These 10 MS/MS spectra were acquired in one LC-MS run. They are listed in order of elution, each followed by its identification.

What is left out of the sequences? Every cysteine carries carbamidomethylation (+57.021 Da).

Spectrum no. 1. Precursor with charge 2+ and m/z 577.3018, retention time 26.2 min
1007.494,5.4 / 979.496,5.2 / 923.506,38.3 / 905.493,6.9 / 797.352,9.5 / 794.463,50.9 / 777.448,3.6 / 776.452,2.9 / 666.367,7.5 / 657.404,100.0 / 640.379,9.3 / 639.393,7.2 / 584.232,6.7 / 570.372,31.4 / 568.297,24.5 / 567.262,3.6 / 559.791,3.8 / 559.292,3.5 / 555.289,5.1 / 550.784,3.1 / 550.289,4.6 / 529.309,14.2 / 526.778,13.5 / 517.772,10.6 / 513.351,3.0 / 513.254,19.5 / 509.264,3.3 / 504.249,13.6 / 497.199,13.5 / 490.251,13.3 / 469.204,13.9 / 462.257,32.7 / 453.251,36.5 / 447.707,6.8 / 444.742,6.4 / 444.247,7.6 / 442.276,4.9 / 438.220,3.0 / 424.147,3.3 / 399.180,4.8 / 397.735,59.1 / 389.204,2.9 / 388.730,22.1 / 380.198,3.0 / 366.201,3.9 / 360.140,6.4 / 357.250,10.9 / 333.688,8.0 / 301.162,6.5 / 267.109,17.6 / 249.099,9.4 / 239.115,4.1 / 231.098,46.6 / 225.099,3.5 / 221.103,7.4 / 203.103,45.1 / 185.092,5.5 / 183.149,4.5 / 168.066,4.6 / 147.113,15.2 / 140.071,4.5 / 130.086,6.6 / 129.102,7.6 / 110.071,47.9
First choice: TEEHSGRPIK (prob. 0.99)
Modified residues: none
Formula: C48H80N16O17
Matched intensity: 83%
Precursor neutral mass: 1152.589 Da
Peak annotations: 147.113: y1; 357.250: y3; 513.351: y4; 570.372: y5; 657.404: y6; 794.463: y7; 397.735: y7 2+; 923.506: y8; 462.257: y8 2+; 526.778: y9 2+; 231.098: b2; 360.140: b3; 497.199: b4; 584.232: b5; 797.352: b7; 399.180: b7 2+; 447.707: b8 2+; 1007.494: b9; 504.249: b9 2+; 129.102: y1-H2O; 130.086: y1-NH3; 639.393: y6-H2O; 640.379: y6-NH3; 776.452: y7-H2O; 388.730: y7-H2O 2+; 905.493: y8-H2O; 453.251: y8-H2O 2+; 517.772: y9-H2O 2+; 203.103: a2; 469.204: a4; 979.496: a9; 568.297: parent-H2O 2+; 225.099: int. HS; 239.115: int. EH-CO; 249.099: int. EH-H2O; 267.109: int. EH; 301.162: int. SGR; 438.220: int. HSGR; 110.071: imm. H

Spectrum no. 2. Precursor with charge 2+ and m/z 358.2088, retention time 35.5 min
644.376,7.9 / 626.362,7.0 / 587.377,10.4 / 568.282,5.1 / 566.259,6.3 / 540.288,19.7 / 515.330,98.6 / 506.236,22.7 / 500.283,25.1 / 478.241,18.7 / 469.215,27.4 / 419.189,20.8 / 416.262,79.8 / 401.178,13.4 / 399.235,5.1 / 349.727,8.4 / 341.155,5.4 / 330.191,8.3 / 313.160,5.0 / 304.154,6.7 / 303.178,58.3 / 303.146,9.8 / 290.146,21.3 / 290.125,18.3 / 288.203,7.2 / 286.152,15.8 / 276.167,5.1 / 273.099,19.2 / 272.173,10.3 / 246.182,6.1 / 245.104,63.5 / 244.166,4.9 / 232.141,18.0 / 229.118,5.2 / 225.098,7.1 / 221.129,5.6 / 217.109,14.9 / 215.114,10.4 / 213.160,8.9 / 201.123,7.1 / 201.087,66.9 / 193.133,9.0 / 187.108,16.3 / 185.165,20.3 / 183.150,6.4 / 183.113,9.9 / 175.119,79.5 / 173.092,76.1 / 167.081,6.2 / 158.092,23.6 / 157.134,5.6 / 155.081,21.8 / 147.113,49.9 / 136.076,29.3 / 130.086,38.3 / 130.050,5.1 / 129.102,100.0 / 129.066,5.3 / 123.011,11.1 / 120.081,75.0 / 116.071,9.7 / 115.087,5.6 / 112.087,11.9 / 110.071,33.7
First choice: AEVIAGR (prob. 0.99)
Modified residues: none
Formula: C30H54N10O10
Matched intensity: 39%
Precursor neutral mass: 714.403 Da
Peak annotations: 175.119: y1; 232.141: y2; 303.178: y3; 416.262: y4; 515.330: y5; 644.376: y6; 201.087: b2; 158.092: y1-NH3; 215.114: y2-NH3; 286.152: y3-NH3; 399.235: y4-NH3; 626.362: y6-H2O; 173.092: a2; 112.087: imm. R-NH3

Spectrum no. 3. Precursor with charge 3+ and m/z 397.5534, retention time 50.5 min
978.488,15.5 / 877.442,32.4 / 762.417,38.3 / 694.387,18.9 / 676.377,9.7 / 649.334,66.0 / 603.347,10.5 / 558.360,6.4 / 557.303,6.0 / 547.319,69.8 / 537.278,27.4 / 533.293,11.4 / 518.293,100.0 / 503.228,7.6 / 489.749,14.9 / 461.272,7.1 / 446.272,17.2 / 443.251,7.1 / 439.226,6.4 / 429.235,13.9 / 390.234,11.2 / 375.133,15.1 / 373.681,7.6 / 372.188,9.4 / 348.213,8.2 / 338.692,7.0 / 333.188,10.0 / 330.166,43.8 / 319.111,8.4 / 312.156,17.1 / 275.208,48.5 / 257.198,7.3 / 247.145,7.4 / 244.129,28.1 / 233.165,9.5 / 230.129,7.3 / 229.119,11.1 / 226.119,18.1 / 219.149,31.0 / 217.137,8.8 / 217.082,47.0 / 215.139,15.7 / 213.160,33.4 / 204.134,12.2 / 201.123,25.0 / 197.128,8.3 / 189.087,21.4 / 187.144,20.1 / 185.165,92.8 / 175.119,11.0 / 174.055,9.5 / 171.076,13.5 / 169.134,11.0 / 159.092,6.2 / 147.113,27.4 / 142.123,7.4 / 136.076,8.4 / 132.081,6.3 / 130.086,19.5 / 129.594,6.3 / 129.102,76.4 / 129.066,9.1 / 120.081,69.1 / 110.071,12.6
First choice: VLTDLMGADKK (prob. 0.99)
Modified residues: none
Formula: C51H91N13O17S
Matched intensity: 65%
Precursor neutral mass: 1189.638 Da
Peak annotations: 147.113: y1; 275.208: y2; 390.234: y3; 461.272: y4; 518.293: y5; 649.334: y6; 762.417: y7; 877.442: y8; 439.226: y8 2+; 978.488: y9; 489.749: y9 2+; 213.160: b2; 429.235: b4; 129.102: y1-H2O; 130.086: y1-NH3; 257.198: y2-H2O; 129.594: y2-NH3 2+; 185.165: a2; 129.066: int. GA; 187.144: int. LT-CO; 189.087: int. TD-CO; 197.128: int. LT-H2O; 201.123: int. DL-CO; 215.139: int. LT; 217.082: int. TD; 229.119: int. DL; 244.129: int. DK; 312.156: int. LTD-H2O; 330.166: int. LTD; 372.188: int. GADK; 375.133: int. MGAD; 443.251: int. LTDL

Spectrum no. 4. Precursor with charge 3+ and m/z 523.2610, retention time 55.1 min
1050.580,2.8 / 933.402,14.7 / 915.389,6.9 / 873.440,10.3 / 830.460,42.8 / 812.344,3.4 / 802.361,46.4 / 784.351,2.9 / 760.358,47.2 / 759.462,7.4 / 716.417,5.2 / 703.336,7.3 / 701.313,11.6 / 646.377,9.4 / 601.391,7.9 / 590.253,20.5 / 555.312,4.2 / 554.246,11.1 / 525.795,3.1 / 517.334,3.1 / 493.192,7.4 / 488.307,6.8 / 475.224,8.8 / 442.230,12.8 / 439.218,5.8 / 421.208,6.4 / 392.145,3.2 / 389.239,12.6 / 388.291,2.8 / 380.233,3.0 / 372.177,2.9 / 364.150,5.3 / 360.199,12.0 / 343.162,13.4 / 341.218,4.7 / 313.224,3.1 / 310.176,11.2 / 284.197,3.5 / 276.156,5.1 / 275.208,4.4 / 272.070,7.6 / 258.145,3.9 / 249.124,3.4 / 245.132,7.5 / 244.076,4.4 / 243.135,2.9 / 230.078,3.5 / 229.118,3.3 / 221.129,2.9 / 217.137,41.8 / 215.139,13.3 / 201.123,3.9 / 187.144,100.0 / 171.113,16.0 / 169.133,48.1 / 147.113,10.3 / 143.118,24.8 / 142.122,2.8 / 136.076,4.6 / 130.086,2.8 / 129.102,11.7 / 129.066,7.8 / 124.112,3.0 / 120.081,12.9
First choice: ECVESGFIEEIKK (prob. 0.90)
Modified residues: only the fixed ones
Formula: C68H110N16O24S
Matched intensity: 11%
Precursor neutral mass: 1566.761 Da
Peak annotations: 147.113: y1; 275.208: y2; 388.291: y3; 517.334: y4; 646.377: y5; 759.462: y6; 380.233: y6 2+; 1050.580: y9; 525.795: y9 2+; 129.102: y1-H2O; 130.086: y1-NH3; 272.070: b2-H2O; 120.081: imm. F
Apparently also in the isolation window: GLLGIDDQGR (2+), giving 171.113: b2; 284.197: b3; 341.218: b4; 360.199: y3; 475.224: y4; 590.253: y5; 703.336: y6; 760.358: y7; 873.440: y8

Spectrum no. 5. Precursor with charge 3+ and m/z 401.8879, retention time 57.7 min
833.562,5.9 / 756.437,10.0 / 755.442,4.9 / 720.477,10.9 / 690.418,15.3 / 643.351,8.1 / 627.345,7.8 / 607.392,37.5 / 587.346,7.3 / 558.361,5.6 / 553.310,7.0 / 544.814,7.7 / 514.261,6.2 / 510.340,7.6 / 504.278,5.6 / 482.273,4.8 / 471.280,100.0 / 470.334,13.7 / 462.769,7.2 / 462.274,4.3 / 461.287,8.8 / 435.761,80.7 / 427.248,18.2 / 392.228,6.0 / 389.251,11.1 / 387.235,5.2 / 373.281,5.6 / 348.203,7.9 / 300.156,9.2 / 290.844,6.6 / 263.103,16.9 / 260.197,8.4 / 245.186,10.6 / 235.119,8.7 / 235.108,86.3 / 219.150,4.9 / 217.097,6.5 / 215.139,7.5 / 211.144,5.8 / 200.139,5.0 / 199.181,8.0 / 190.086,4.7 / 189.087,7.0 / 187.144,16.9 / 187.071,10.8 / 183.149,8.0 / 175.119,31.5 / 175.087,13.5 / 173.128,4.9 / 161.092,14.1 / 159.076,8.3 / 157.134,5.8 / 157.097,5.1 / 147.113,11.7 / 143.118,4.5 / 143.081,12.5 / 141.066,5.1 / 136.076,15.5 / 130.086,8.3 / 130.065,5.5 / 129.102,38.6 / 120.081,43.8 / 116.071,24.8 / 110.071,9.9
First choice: DFAPIRDLTR (prob. 0.99)
Modified residues: none
Formula: C53H86N16O16
Matched intensity: 53%
Precursor neutral mass: 1202.642 Da
Peak annotations: 175.119: y1; 389.251: y3; 504.278: y4; 387.235: y6 2+; 435.761: y7 2+; 290.844: y7 3+; 471.280: y8 2+; 544.814: y9 2+; 263.103: b2; 643.351: y5-NH3; 756.437: y6-NH3; 427.248: y7-NH3 2+; 462.274: y8-H2O 2+; 462.769: y8-NH3 2+; 235.108: a2; 183.149: int. PI-CO; 187.144: int. LT-CO; 211.144: int. PI; 215.139: int. LT; 482.273: int. PIRD; 120.081: imm. F

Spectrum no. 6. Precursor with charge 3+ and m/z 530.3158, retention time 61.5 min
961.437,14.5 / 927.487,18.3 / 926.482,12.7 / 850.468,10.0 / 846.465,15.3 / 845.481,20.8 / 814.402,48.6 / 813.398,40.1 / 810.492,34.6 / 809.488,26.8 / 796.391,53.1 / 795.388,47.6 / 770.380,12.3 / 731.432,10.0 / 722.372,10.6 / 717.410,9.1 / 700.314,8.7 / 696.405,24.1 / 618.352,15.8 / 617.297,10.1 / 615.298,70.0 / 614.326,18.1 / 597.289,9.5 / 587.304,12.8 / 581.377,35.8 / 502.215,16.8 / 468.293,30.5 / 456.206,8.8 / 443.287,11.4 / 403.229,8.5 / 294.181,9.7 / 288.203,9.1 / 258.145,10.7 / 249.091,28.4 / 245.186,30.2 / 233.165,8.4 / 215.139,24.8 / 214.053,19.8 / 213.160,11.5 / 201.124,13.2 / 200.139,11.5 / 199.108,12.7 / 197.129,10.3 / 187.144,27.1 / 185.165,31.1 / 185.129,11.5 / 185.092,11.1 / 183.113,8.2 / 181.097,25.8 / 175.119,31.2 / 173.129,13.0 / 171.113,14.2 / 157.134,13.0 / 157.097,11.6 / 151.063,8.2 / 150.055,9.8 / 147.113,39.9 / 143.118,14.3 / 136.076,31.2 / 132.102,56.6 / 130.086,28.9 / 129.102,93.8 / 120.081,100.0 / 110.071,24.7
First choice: KAIAEILKEEGFIK (prob. 0.90)
Modified residues: none
Formula: C74H125N17O21
Matched intensity: 21%
Precursor neutral mass: 1587.926 Da
Peak annotations: 147.113: y1; 722.372: y6; 850.468: y7; 200.139: b2; 129.102: y1-H2O; 130.086: y1-NH3; 183.113: b2-NH3; 120.081: imm. F

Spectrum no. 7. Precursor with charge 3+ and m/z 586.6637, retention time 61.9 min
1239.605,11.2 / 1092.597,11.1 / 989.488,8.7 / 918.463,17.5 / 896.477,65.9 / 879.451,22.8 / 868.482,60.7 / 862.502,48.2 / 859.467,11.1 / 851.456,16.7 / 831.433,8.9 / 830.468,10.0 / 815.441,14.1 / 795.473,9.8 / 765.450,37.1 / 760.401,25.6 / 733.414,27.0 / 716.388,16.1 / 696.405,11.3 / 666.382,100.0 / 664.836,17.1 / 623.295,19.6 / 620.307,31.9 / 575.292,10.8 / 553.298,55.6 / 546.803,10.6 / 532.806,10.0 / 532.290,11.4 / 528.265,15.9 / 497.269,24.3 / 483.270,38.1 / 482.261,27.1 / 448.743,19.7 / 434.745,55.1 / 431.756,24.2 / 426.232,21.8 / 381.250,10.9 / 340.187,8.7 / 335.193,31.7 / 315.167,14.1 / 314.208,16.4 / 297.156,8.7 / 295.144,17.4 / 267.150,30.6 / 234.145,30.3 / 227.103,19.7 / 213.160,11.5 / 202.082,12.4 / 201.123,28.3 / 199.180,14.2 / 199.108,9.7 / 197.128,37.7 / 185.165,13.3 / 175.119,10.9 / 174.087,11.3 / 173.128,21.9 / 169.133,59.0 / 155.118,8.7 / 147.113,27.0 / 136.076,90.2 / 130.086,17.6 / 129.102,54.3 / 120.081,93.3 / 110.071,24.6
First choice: KFRPFGYPVIAFTSK (prob. 0.99)
Modified residues: none
Formula: C87H128N20O19
Matched intensity: 63%
Precursor neutral mass: 1756.969 Da
Peak annotations: 147.113: y1; 234.145: y2; 335.193: y3; 482.261: y4; 553.298: y5; 666.382: y6; 765.450: y7; 862.502: y8; 431.756: y8 2+; 815.441: y14 2+; 733.414: b6; 896.477: b7; 448.743: b7 2+; 497.269: b8 2+; 1092.597: b9; 546.803: b9 2+; 129.102: y1-H2O; 130.086: y1-NH3; 716.388: b6-NH3; 879.451: b7-NH3; 868.482: a7; 169.133: int. PV-CO; 185.165: int. VI-CO; 197.128: int. PV; 213.160: int. VI; 381.250: int. PVIA; 120.081: imm. F; 136.076: imm. Y

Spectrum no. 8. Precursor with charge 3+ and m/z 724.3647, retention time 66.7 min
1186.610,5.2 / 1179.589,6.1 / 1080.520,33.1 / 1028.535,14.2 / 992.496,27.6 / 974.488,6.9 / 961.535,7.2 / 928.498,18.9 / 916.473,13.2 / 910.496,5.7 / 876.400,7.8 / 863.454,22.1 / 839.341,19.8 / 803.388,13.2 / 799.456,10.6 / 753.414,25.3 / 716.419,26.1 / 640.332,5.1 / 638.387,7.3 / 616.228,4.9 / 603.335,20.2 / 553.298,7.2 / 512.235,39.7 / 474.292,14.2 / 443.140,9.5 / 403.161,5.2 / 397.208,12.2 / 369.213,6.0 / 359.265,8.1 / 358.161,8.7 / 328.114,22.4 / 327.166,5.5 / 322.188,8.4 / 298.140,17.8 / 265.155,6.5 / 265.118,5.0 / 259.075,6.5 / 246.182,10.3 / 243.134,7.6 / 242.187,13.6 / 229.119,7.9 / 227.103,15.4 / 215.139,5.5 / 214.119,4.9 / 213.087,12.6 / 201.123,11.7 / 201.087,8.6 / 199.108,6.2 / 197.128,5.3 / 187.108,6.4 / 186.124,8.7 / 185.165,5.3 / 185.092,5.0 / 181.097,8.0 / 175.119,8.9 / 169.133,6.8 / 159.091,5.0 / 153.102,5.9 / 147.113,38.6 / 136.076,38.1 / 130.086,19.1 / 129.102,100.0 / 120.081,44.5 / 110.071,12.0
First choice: IKPEAVDPDDVEM[Oxidation]LEDLVK (prob. 0.99)
Modified residues: oxidation on M13
Formula: C94H155N21O35S
Matched intensity: 57%
Precursor neutral mass: 2170.072 Da
Peak annotations: 147.113: y1; 246.182: y2; 359.265: y3; 474.292: y4; 603.335: y5; 716.419: y6; 863.454: y7; 992.496: y8; 242.187: b2; 638.387: b6; 753.414: b7; 1080.520: b10; 1179.589: b11; 129.102: y1-H2O; 130.086: y1-NH3; 799.456: y7-CH4SO; 928.498: y8-CH4SO; 974.488: y8-H2O; 298.140: int. PEA; 328.114: int. DPD; 358.161: int. LED; 397.208: int. PEAV; 443.140: int. DPDD; 512.235: int. PEAVD

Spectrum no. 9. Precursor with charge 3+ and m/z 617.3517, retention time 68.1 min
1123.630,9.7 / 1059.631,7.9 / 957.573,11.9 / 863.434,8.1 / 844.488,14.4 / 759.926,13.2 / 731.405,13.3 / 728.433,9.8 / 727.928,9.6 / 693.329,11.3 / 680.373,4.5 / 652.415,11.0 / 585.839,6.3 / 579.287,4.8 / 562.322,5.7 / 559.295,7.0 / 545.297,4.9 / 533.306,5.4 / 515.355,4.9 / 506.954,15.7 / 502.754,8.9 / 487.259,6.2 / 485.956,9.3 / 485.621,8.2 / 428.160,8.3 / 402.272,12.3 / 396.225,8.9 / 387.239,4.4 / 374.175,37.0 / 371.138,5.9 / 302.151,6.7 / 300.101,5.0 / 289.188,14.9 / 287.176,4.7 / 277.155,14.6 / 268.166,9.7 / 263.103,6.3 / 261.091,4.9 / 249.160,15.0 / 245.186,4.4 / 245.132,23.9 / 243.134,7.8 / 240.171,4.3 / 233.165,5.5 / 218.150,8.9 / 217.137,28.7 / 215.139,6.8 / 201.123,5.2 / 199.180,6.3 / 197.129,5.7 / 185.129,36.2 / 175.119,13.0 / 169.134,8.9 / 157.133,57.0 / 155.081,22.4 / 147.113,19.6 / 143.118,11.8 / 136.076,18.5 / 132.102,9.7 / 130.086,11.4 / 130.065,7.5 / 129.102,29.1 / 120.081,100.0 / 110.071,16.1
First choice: AIFPGIQGGPLM[Oxidation]HIIAAK (prob. 0.99)
Modified residues: oxidation on M12
Formula: C86H140N22O21S
Matched intensity: 50%
Precursor neutral mass: 1849.033 Da
Peak annotations: 147.113: y1; 218.150: y2; 289.188: y3; 402.272: y4; 515.355: y5; 652.415: y6; 1123.630: y11; 562.322: y11 2+; 759.926: y15 2+; 506.954: y15 3+; 185.129: b2; 129.102: y1-H2O; 130.086: y1-NH3; 201.123: y2-NH3; 1059.631: y11-CH4SO; 727.928: y15-CH4SO 2+; 157.133: a2; 268.166: int. PGI; 302.151: int. FPG; 396.225: int. PGIQ; 110.071: imm. H; 120.081: imm. F; 728.433: y15-CH4SO 2+ M+1

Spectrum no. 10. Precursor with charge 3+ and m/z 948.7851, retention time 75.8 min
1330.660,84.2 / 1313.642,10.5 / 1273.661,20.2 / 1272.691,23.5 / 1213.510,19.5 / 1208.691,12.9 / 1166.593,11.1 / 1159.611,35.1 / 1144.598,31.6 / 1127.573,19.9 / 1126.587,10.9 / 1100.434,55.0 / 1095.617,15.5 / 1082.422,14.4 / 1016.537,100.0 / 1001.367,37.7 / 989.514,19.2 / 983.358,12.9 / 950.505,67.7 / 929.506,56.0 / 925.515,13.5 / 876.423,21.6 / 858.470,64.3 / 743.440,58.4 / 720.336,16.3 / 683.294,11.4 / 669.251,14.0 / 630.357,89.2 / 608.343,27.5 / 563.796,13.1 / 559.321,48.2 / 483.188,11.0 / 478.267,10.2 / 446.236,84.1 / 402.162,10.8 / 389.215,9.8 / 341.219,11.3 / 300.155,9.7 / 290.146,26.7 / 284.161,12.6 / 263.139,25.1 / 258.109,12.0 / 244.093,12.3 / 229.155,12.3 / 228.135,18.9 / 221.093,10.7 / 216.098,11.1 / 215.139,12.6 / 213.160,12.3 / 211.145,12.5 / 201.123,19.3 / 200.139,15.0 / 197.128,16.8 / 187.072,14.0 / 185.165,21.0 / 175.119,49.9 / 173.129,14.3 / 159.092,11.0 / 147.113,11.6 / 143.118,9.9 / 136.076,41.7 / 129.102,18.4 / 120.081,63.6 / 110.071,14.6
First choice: YGFDADTCAVLTSIGEQSADIALGVDR (prob. 0.99)
Modified residues: only the fixed ones
Formula: C121H190N32O45S
Matched intensity: 71%
Precursor neutral mass: 2843.333 Da
Peak annotations: 175.119: y1; 290.146: y2; 389.215: y3; 446.236: y4; 559.321: y5; 630.357: y6; 743.440: y7; 858.470: y8; 929.506: y9; 1016.537: y10; 1144.598: y11; 1330.660: y13; 221.093: b2; 483.188: b4; 669.251: b6; 1001.367: b9; 1100.434: b10; 1213.510: b11; 1126.587: y11-H2O; 1127.573: y11-NH3; 563.796: y11-H2O 2+; 1313.642: y13-NH3; 983.358: b9-H2O; 1082.422: b10-H2O; 173.129: int. SI-CO; 185.165: int. VL-CO; 187.072: int. DA; 197.128: int. LT-H2O; 201.123: int. SI; 213.160: int. VL; 215.139: int. LT; 216.098: int. QS; 258.109: int. EQ; 300.155: int. IGE; 341.219: int. ALGV; 402.162: int. GEQS; 120.081: imm. F; 136.076: imm. Y

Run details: The proteins had been digested by trypsin. Instrument and fragmentation method: Orbitrap Exploris 480, HCD.